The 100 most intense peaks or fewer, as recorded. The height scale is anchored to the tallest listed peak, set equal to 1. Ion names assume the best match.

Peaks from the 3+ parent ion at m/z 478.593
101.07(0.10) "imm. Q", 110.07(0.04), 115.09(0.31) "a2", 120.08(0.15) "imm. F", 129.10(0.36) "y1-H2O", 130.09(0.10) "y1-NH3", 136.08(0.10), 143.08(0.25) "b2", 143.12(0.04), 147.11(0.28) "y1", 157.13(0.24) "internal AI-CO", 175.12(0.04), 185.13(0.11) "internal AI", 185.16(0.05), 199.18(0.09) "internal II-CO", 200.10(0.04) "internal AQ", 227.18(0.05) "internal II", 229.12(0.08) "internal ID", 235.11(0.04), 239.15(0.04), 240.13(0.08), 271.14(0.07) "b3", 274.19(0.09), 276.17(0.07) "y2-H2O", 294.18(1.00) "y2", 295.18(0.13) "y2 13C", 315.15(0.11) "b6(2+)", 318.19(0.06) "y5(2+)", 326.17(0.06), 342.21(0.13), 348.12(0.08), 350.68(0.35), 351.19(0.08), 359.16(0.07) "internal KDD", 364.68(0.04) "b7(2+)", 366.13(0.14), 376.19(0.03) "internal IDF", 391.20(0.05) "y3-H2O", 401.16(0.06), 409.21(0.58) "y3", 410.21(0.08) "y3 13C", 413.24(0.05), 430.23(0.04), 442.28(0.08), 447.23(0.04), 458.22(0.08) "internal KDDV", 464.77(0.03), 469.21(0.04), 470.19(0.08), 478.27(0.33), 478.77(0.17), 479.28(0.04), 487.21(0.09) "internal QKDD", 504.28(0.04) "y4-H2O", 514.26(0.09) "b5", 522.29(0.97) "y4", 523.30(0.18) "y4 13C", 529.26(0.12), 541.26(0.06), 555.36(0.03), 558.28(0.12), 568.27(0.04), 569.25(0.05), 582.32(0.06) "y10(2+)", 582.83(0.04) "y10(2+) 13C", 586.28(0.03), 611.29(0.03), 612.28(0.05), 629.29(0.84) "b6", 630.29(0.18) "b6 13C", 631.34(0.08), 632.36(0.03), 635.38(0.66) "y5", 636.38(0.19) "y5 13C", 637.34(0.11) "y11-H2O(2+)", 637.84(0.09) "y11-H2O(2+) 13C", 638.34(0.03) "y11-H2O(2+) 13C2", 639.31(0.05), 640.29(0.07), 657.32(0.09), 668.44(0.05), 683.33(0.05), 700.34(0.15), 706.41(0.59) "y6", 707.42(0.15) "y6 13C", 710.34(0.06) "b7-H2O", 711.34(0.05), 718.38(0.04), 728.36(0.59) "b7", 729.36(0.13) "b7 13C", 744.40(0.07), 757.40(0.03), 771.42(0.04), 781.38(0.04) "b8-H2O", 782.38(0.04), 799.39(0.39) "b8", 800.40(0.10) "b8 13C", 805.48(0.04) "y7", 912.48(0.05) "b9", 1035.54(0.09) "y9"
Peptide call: AAQKDDVAIIDFK
Conf.: firm, 99%
Molecular formula: C64H104N16O21
Calculated mass: 1432.7562 Da
Explained intensity: 73%
Backbone bonds with an ion: 11 of 12
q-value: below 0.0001
Protein match: Trigger factor (tig, B2UQZ3)
Residues: 157-169
Taxon: Akkermansia muciniphila
Measured neutral mass: 1432.757 Da

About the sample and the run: The biological material was derived from Akkermansia muciniphila ATCC BAA-835. Sample conditions: strain: MucT (ATCC BAA-835); material: cells; medium: basal medium; treatment: vehicle control; time: 12 h. The proteins were cleaved with trypsin. The instrument was Orbitrap Exploris 480, and the fragmentation method was HCD.